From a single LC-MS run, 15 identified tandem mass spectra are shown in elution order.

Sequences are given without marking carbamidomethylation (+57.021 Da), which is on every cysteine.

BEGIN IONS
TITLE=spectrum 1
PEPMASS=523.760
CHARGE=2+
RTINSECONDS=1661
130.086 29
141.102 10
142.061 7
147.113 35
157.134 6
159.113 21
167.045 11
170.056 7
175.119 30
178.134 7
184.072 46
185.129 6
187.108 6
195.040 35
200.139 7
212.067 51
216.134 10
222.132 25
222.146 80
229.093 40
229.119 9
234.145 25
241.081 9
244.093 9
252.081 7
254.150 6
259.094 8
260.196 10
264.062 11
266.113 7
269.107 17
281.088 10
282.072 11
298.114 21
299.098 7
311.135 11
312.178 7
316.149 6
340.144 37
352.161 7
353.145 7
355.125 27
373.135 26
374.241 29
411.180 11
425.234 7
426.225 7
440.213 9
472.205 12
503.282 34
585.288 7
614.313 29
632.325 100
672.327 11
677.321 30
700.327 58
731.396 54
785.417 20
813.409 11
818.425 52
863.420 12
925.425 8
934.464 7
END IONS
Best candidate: NNSVEENIK
Conf.: secure, 99%
Modified residues: none | Bonds covered: 7 of 8 | Neutral mass: 1045.505 Da
Interpreted peaks: y1+ at 147.11, y2+ at 260.20, y3+ at 374.24, y4+ at 503.28, y5+ at 632.33, y6+ at 731.40, y7+ at 818.43, b2+ at 229.09, y1-NH3+ at 130.09, y5-H2O+ at 614.31, b2-NH3+ at 212.07, b3-H2O+ at 298.11, b3-NH3+ at 299.10, int SVE at 316.15, int EEN-H2O at 355.13, int EEN at 373.14, int VEEN at 472.21

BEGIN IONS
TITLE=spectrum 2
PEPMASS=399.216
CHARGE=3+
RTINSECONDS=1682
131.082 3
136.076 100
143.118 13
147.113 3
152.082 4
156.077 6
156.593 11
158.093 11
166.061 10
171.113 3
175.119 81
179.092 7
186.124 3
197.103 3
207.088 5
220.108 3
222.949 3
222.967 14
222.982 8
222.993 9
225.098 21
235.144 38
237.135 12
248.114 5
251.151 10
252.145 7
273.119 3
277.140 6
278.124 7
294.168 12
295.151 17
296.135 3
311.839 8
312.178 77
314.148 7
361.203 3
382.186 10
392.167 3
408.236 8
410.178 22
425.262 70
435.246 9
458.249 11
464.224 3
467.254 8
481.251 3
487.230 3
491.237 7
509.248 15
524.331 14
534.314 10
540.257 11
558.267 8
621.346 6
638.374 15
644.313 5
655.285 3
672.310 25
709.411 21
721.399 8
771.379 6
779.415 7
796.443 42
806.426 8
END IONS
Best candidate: YVHSANVLHR
Conf.: secure, 99%
Modified residues: none | Bonds covered: 8 of 9 | Neutral mass: 1194.626 Da
Interpreted peaks: y1+ at 175.12, y2+ at 312.18, y2++ at 156.59, y3+ at 425.26, y4+ at 524.33, y5+ at 638.37, y6+ at 709.41, y7+ at 796.44, y8++ at 467.25, y8+++ at 311.84, b4+ at 487.23, b5+ at 558.27, b6+ at 672.31, b7+ at 771.38, y1-NH3+ at 158.09, y2-H2O+ at 294.17, y2-NH3+ at 295.15, y3-NH3+ at 408.24, y5-NH3+ at 621.35, y7-NH3+ at 779.42, y8-H2O++ at 458.25, b3-H2O+ at 382.19, b5-H2O+ at 540.26, b6-NH3+ at 655.29, a2+ at 235.14, a6+ at 644.31, int HS-CO at 197.10, int HS-H2O at 207.09, int HS at 225.10, int VH at 237.14, int LH at 251.15, int SAN at 273.12, int HSA-H2O at 278.12, int HSA at 296.14, int HSAN at 410.18, imm(Y) at 136.08

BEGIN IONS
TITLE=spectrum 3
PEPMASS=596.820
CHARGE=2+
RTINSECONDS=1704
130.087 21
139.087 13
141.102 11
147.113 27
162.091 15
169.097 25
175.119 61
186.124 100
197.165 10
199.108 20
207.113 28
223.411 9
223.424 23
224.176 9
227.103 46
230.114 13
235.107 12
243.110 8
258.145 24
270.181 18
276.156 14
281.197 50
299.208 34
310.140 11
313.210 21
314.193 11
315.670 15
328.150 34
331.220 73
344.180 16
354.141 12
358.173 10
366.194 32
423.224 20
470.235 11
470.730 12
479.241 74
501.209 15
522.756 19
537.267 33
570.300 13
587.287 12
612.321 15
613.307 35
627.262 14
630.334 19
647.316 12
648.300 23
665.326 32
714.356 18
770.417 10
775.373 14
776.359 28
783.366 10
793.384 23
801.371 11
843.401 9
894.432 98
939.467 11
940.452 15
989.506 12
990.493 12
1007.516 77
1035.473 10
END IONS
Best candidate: GKLTQQNFEK
Conf.: secure, 99%
Modified residues: none | Bonds covered: 8 of 9 | Neutral mass: 1191.625 Da
Interpreted peaks: y1+ at 147.11, y2+ at 276.16, y3+ at 423.22, y4+ at 537.27, y5+ at 665.33, y6+ at 793.38, y7+ at 894.43, y8+ at 1007.52, b2+ at 186.12, b3+ at 299.21, b7+ at 770.42, y1-NH3+ at 130.09, y2-H2O+ at 258.15, y5-H2O+ at 647.32, y5-NH3+ at 648.30, y6-H2O+ at 775.37, y6-NH3+ at 776.36, y8-H2O+ at 989.51, y8-NH3+ at 990.49, b2-NH3+ at 169.10, b3-H2O+ at 281.20, int TQ at 230.11, int QN at 243.11, int TQQ at 358.17

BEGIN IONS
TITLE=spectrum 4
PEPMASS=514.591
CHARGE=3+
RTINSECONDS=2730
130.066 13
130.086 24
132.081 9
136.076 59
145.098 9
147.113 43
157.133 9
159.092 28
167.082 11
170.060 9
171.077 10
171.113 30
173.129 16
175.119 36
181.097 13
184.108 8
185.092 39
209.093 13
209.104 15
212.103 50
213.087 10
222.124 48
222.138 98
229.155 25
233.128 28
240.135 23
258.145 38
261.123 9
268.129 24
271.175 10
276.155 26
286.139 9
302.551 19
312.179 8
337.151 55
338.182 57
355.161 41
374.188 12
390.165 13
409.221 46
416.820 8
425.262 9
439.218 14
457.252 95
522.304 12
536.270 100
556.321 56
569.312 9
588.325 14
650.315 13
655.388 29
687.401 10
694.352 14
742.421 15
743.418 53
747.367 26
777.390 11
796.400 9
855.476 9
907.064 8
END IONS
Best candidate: SLHAIGDTPNPYEK
Conf.: secure, 99%
Modified residues: none | Bonds covered: 10 of 13 | Neutral mass: 1540.751 Da
Interpreted peaks: y1+ at 147.11, y2+ at 276.16, y3+ at 439.22, y4+ at 536.27, y5+ at 650.32, y6+ at 747.37, y6++ at 374.19, b3+ at 338.18, b4+ at 409.22, b5+ at 522.30, b7+ at 694.35, y1-NH3+ at 130.09, y2-H2O+ at 258.15, y2-NH3++ at 130.07, b8-H2O+ at 777.39, a2+ at 173.13, int IGD at 286.14, int PYE at 390.17, imm(Y) at 136.08

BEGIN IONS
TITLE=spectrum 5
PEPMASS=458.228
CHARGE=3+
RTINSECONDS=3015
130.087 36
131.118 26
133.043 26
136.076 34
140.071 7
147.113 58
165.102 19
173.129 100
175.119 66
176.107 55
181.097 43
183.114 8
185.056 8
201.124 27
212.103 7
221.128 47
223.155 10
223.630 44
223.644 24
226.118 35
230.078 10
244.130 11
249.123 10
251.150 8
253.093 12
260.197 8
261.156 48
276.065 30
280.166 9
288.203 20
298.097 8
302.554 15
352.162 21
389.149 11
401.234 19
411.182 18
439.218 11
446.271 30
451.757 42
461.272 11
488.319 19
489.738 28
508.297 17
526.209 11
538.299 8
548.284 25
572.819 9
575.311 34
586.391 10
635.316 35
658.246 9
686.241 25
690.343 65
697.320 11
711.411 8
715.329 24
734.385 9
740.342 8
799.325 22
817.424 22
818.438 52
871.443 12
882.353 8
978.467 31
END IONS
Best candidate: LCDLCHITVNK
Conf.: probable, 90%
Modified residues: only the fixed ones | Bonds covered: 7 of 10 | Neutral mass: 1371.662 Da
Interpreted peaks: y1+ at 147.11, y2+ at 261.16, y4+ at 461.27, y6+ at 711.41, y7+ at 871.44, b3+ at 389.15, b6+ at 799.33, y1-NH3+ at 130.09, y2-NH3+ at 244.13, imm(C(cam)) at 133.04

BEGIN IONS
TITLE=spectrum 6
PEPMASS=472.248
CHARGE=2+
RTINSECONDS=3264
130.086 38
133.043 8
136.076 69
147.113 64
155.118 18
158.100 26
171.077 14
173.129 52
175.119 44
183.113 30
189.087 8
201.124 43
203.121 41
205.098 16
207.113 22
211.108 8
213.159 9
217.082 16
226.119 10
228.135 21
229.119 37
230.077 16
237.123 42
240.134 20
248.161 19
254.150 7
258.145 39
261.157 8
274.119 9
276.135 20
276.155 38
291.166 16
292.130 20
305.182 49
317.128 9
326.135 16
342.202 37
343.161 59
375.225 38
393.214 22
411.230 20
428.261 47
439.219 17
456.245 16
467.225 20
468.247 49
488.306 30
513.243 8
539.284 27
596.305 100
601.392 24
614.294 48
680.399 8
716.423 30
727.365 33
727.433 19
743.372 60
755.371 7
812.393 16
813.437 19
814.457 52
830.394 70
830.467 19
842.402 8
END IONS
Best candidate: LSFGAYGTK
Conf.: secure, 99%
Modified residues: none | Bonds covered: 7 of 8 | Neutral mass: 942.481 Da
Interpreted peaks: y1+ at 147.11, y2+ at 248.16, y3+ at 305.18, y4+ at 468.25, y5+ at 539.28, y6+ at 596.31, y7+ at 743.37, b2+ at 201.12, y1-NH3+ at 130.09, y8-H2O+ at 812.39, b2-H2O+ at 183.11, a2+ at 173.13, int SFG-H2O at 274.12, int FGA at 276.14, int SFG at 292.13, imm(Y) at 136.08
Probably mixed in: LNDLLVEK, 2+, precursor 472.28. Ions: b2+ at 228.14, y2+ at 276.16, b3+ at 343.16, y3+ at 375.23, b4+ at 456.25, y4+ at 488.31, y5+ at 601.39, y6+ at 716.42, y7+ at 830.47

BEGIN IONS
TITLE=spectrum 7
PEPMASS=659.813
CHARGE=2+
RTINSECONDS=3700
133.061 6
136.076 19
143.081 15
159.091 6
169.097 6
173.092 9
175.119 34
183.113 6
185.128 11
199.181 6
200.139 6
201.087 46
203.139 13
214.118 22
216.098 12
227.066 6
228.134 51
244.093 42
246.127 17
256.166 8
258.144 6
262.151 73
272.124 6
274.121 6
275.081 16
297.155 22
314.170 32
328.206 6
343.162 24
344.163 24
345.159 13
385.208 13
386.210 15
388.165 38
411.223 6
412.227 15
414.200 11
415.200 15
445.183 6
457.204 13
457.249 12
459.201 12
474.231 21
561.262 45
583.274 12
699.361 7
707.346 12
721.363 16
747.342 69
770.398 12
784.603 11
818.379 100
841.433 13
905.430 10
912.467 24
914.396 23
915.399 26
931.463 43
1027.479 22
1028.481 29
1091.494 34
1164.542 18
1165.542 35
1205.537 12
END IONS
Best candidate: INCLAWSPDSR
Conf.: secure, 99%
Modified residues: only the fixed ones | Bonds covered: 9 of 10 | Neutral mass: 1317.611 Da
Interpreted peaks: y1+ at 175.12, y2+ at 262.15, y4+ at 474.23, y5+ at 561.26, y6+ at 747.34, y7+ at 818.38, y8+ at 931.46, y9+ at 1091.49, y10+ at 1205.54, b2+ at 228.13, b3+ at 388.17, y4-NH3+ at 457.20, a2+ at 200.14, int LA at 185.13, int CL-CO at 246.13, int CL at 274.12, int NC at 275.08, int CLA at 345.16, int NCLA at 459.20, imm(W) at 159.09

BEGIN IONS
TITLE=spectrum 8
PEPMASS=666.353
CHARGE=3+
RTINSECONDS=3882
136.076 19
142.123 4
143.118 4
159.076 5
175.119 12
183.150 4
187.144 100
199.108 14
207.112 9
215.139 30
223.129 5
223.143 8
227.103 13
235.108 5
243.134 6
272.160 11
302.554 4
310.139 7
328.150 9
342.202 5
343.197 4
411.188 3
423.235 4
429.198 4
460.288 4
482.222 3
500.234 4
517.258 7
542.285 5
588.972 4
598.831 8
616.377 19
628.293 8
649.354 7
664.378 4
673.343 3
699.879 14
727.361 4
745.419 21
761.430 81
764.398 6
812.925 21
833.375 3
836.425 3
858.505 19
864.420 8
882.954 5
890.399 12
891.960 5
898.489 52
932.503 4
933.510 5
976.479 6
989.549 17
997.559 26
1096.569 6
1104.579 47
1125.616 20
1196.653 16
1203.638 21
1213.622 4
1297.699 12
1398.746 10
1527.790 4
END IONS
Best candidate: TIGTPETTAQVHPQLFTR
Conf.: secure, 99%
Modified residues: none | Bonds covered: 14 of 17 | Neutral mass: 1996.037 Da
Interpreted peaks: y1+ at 175.12, y3+ at 423.24, y5+ at 664.38, y6+ at 761.43, y7+ at 898.49, y8+ at 997.56, y9+ at 1125.62, y10+ at 1196.65, y10++ at 598.83, y11+ at 1297.70, y11++ at 649.35, y12+ at 1398.75, y12++ at 699.88, y13+ at 1527.79, y13++ at 764.40, y14++ at 812.93, y16++ at 891.96, b2+ at 215.14, b3+ at 272.16, y16-H2O++ at 882.95, a2+ at 187.14, int GT at 159.08, int TP at 199.11, int PE at 227.10, int TPE-H2O at 310.14, int TPE at 328.15, int TPET at 429.20, int PETTA at 500.23, int PETTAQ at 628.29

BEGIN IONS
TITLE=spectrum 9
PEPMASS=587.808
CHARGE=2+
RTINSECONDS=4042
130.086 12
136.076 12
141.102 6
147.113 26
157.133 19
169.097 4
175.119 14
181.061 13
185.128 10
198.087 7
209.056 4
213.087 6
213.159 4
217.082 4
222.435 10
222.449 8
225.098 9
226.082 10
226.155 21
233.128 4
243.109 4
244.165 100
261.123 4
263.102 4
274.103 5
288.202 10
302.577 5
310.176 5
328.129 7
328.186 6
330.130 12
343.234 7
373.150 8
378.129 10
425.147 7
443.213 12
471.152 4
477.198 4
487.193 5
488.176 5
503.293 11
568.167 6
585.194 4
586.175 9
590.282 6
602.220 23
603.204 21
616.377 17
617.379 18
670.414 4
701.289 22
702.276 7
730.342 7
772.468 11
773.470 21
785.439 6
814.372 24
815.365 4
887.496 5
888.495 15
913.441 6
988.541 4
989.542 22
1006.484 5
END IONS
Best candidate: QNFDDVLVPK
Conf.: secure, 99%
Modified residues: none | Bonds covered: 6 of 9 | Neutral mass: 1173.601 Da
Interpreted peaks: y1+ at 147.11, y2+ at 244.17, y3+ at 343.23, y6+ at 670.41, y7+ at 785.44, b2+ at 243.11, y1-NH3+ at 130.09, y2-H2O+ at 226.16, b2-H2O+ at 225.10, b2-NH3+ at 226.08, b3-NH3+ at 373.15, b4-H2O+ at 487.19, b4-NH3+ at 488.18, b5-H2O+ at 602.22, b5-NH3+ at 603.20, b6-H2O+ at 701.29, b6-NH3+ at 702.28, b7-H2O+ at 814.37, b8-H2O+ at 913.44, int VL at 213.16, int FD at 263.10, int DVL at 328.19, int DDV at 330.13, int FDD at 378.13, int DDVL at 443.21, int FDDV at 477.20

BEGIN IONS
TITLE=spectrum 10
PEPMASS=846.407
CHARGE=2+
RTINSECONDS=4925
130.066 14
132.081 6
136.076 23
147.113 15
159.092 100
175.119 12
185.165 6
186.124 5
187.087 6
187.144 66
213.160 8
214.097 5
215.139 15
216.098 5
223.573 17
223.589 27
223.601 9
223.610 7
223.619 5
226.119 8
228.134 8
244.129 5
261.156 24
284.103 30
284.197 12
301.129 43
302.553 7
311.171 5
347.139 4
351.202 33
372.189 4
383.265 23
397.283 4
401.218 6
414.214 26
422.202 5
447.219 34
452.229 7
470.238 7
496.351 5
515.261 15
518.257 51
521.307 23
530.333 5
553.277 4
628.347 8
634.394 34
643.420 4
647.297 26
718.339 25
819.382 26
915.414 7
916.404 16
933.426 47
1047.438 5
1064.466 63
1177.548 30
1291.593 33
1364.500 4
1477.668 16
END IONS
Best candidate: TIWNLMNTAEAGENK
Conf.: secure, 99%
Modified residues: none | Bonds covered: 12 of 14 | Neutral mass: 1690.799 Da
Interpreted peaks: y1+ at 147.11, y2+ at 261.16, y4+ at 447.22, y5+ at 518.26, y6+ at 647.30, y7+ at 718.34, y8+ at 819.38, y9+ at 933.43, y10+ at 1064.47, y11+ at 1177.55, y12+ at 1291.59, y13+ at 1477.67, b2+ at 215.14, b3+ at 401.22, b4+ at 515.26, b5+ at 628.35, y2-NH3+ at 244.13, y3-H2O+ at 372.19, y9-H2O+ at 915.41, y9-NH3+ at 916.40, y10-NH3+ at 1047.44, a2+ at 187.14, int NT at 216.10, int NL at 228.13, int WN at 301.13, int MNT at 347.14, int IWN at 414.21, imm(W) at 159.09

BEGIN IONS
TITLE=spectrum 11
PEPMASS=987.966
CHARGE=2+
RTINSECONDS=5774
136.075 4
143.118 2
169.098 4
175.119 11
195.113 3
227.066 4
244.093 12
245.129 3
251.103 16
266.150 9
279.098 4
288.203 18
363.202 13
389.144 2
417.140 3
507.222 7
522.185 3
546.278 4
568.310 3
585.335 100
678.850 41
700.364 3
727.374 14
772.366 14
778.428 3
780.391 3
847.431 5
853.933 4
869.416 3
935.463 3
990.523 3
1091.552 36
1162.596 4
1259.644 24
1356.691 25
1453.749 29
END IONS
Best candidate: DYQDPPPAPFFDPAELR
Conf.: secure, 99%
Modified residues: none | Bonds covered: 11 of 16 | Neutral mass: 1973.917 Da
Interpreted peaks: y1+ at 175.12, y2+ at 288.20, y5+ at 585.34, y6+ at 700.36, y7+ at 847.43, y9+ at 1091.55, y9++ at 546.28, y10+ at 1162.60, y11+ at 1259.64, y12+ at 1356.69, y12++ at 678.85, y13+ at 1453.75, y13++ at 727.37, b2+ at 279.10, b4+ at 522.19, y5-NH3+ at 568.31, b3-H2O+ at 389.14, a2+ at 251.10, int PA at 169.10, int PP at 195.11, int QD at 244.09, int PF at 245.13, int PPA at 266.15, int PPPA at 363.20, int PFFD at 507.22, imm(Y) at 136.08

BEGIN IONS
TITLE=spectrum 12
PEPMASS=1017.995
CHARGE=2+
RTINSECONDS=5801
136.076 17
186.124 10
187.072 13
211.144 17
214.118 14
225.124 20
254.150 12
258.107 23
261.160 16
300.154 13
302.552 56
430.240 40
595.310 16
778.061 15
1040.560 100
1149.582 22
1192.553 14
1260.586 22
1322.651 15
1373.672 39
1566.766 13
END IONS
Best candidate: DAAYQIINDELMLDGTPR
Conf.: probable, 90%
Modified residues: none | Bonds covered: 5 of 17 | Neutral mass: 2033.975 Da
Interpreted peaks: y4+ at 430.24, y11+ at 1260.59, y12+ at 1373.67, b2+ at 187.07, b3+ at 258.11, imm(Y) at 136.08

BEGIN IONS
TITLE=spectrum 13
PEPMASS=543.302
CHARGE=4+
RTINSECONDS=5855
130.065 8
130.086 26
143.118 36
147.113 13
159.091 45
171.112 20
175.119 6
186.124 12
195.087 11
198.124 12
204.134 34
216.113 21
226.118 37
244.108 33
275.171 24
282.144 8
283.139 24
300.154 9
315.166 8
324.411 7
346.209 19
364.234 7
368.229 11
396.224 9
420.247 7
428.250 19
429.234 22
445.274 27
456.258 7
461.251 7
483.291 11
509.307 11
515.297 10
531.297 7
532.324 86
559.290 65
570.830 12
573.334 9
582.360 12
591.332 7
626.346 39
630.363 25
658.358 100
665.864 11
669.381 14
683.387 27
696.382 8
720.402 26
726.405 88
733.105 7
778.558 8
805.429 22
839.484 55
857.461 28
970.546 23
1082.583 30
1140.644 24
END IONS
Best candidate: KGELMVFPQGLLHFQVAAGK
Conf.: secure, 99%
Modified residues: none | Bonds covered: 16 of 19 | Neutral mass: 2169.179 Da
Interpreted peaks: y1+ at 147.11, y2+ at 204.13, y3+ at 275.17, y4+ at 346.21, y5+ at 445.27, y6+ at 573.33, y7+ at 720.40, y8+ at 857.46, y8++ at 429.23, y9+ at 970.55, y11+ at 1140.64, y11++ at 570.83, y13++ at 683.39, b2+ at 186.12, b3+ at 315.17, b4+ at 428.25, b5+ at 559.29, b6+ at 658.36, b7+ at 805.43, y1-NH3+ at 130.09, y12-NH3++ at 626.35, a5+ at 531.30, a6+ at 630.36, int GL-CO at 143.12, int GL at 171.11, int PQ-CO at 198.12, int PQ at 226.12, int GEL-H2O at 282.14, int PQG at 283.14, int GEL at 300.15, int LLH at 364.23, int PQGL at 396.22, int PQGLL at 509.31

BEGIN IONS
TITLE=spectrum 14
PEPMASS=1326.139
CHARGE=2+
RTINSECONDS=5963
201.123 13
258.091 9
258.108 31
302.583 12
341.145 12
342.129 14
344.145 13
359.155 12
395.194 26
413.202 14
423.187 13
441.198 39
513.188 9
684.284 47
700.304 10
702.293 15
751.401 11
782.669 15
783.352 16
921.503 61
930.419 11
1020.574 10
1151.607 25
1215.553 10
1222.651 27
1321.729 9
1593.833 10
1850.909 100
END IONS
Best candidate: QETVEDVPCGNTVAMVGLDQFITK
Conf.: probable, 90%
Modified residues: only the fixed ones | Bonds covered: 11 of 23 | Neutral mass: 2650.263 Da
Interpreted peaks: y6+ at 751.40, y8+ at 921.50, y9+ at 1020.57, y10+ at 1151.61, y11+ at 1222.65, y12+ at 1321.73, y15+ at 1593.83, y17+ at 1850.91, b2+ at 258.11, b3+ at 359.16, b6+ at 702.29, b3-H2O+ at 341.15, b3-NH3+ at 342.13, b4-NH3+ at 441.20, b6-H2O+ at 684.28, b7-H2O+ at 783.35, int TV at 201.12, int PC at 258.09, int VED at 344.15

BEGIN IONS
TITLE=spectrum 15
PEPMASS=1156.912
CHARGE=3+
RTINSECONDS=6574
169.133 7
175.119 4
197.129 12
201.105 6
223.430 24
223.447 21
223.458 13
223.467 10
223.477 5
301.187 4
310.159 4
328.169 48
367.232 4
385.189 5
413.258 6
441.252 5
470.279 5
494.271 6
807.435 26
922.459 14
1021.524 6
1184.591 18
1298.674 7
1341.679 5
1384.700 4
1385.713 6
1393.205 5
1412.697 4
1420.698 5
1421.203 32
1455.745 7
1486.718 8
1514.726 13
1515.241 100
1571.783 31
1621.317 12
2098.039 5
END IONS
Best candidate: MPVIGMGTSVENRPSNETLASIYVDAIEVGYR
Conf.: probable, 90%
Modified residues: none | Bonds covered: 12 of 31 | Neutral mass: 3467.714 Da
Interpreted peaks: y1+ at 175.12, y4+ at 494.27, y7+ at 807.44, y8+ at 922.46, y9+ at 1021.52, y10+ at 1184.59, y12+ at 1384.70, y13+ at 1455.75, y24++ at 1341.68, y26++ at 1420.70, y28++ at 1514.73, b3+ at 328.17, b4+ at 441.25, b3-H2O+ at 310.16, a2+ at 201.11, a4+ at 413.26, int PVIG at 367.23, y12+ isotope at 1385.71

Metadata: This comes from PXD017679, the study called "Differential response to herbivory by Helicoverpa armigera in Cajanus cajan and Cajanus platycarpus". Sample species: Cajanus cajan. The sample: material: leaf. Enzyme: trypsin. Instrument of acquisition: Q Exactive HF.